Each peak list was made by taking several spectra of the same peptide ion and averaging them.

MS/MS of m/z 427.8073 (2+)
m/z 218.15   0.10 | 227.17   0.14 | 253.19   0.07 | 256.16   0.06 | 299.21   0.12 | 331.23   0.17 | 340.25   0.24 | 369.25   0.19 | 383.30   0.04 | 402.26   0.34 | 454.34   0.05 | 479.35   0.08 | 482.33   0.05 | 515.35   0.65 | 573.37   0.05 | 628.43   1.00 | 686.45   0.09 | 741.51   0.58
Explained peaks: 218.15 is y2, 331.23 is y3, 402.26 is y4, 515.35 is y5, 628.43 is y6, 741.51 is y7, 227.17 is b2, 340.25 is b3, 256.16 is int ALA, 369.25 is int LALA
Proposed sequence: ILLLALAK
Confidence in the match: near certain
Elemental formula: C42H79N9O9
Bond coverage: 6 of 7

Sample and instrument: Sample from Zea mays. Fragmentation technique: CID.